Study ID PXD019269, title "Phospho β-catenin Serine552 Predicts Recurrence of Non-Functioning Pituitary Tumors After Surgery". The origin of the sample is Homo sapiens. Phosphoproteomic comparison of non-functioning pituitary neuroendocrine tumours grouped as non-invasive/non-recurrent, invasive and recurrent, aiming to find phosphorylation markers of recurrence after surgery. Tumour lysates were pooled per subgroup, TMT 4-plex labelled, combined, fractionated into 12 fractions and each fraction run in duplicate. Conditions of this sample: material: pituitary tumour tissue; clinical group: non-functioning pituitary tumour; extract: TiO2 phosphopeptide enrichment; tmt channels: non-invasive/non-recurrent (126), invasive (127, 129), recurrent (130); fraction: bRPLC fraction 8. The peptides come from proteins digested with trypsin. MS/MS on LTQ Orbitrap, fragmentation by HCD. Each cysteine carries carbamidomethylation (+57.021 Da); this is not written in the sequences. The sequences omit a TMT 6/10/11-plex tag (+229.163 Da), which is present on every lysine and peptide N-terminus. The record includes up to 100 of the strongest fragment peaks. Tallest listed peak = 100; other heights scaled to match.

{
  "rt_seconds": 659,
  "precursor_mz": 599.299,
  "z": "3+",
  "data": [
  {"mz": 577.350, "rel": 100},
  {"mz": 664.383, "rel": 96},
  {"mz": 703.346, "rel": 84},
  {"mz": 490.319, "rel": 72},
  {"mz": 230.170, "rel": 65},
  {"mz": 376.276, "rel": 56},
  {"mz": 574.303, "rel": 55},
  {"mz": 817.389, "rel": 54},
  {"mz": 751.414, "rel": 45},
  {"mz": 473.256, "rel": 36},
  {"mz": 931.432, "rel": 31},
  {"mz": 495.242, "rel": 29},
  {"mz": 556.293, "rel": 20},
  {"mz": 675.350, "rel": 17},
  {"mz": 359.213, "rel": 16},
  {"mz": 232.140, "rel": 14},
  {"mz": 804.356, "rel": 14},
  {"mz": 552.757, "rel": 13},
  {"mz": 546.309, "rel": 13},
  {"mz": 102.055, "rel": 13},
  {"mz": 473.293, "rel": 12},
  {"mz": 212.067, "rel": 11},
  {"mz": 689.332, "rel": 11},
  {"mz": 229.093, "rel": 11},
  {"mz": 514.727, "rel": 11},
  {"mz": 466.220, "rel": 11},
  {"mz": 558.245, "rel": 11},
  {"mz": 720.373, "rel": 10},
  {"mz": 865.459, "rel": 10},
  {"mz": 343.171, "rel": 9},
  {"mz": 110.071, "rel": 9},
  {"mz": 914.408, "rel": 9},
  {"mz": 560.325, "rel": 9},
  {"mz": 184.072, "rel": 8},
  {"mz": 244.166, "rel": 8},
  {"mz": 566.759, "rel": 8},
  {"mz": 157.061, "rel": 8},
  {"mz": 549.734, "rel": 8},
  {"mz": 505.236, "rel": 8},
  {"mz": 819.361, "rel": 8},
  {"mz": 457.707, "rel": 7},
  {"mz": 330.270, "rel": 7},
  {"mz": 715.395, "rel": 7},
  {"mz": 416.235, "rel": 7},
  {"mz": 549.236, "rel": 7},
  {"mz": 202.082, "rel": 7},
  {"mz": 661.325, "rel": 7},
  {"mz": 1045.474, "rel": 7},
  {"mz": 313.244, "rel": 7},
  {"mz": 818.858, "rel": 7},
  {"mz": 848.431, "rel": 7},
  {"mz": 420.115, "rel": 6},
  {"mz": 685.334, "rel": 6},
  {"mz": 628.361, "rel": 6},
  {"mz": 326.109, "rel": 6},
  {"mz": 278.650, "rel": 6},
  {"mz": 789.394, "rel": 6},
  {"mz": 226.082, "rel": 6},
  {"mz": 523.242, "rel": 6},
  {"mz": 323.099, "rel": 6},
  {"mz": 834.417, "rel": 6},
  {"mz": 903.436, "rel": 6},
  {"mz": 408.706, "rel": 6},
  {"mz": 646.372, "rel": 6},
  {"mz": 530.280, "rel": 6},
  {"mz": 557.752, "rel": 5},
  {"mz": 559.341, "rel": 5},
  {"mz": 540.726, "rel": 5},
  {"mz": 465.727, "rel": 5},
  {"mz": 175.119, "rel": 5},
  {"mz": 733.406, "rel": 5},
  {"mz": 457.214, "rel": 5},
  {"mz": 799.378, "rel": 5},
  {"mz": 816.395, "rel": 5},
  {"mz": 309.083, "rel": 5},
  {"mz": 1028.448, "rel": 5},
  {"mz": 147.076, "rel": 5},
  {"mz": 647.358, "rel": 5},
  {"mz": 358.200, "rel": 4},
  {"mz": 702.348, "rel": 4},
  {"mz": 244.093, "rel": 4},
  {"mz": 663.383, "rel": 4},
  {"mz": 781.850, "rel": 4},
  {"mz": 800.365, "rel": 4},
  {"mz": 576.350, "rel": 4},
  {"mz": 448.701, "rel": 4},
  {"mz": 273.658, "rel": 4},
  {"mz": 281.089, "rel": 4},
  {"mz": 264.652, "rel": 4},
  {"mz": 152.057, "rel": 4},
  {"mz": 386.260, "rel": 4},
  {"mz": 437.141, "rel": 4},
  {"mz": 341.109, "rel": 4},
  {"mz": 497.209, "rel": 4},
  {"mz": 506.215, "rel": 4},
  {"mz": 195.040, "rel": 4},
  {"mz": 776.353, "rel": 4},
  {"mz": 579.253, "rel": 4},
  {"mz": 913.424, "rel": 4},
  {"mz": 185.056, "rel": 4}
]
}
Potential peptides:
1. ENTENNNSSSNK (0.99)
Modifications: only the fixed ones
Formula: C65[13C]8H120N20[15N]2O30
Calculated mass: 1794.8750 Da
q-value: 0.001
Residues whose order the peaks leave open: none
Explained peaks: 577.35 -> y3 | 664.38 -> y4 | 703.35 -> b4 | 490.32 -> y2 | 230.17 -> whole tag | 376.28 -> y1 | 574.30 -> b3 | 817.39 -> b5 | 751.41 -> y5 | 473.26 -> b2 | 931.43 -> b6 | 556.29 -> b3-H2O | 675.35 -> a4 | 359.21 -> b1 | 546.31 -> a3 | 102.06 -> E immonium | 473.29 -> y2-NH3 | 229.09 -> int NN | 865.46 -> y6 | 914.41 -> b6-NH3 | 560.33 -> y3-NH3 | 184.07 -> int NS-H2O | 202.08 -> int NS | 1045.47 -> b7 | 848.43 -> y6-NH3 | 685.33 -> b4-H2O | 789.39 -> a5 | 226.08 -> int EN-H2O | 903.44 -> a6 | 646.37 -> y4-H2O | 559.34 -> y3-H2O | 733.41 -> y5-H2O | 799.38 -> b5-H2O | 1028.45 -> b7-NH3 | 647.36 -> y4-NH3 | 244.09 -> int EN | 800.37 -> b5-NH3 | 913.42 -> b6-H2O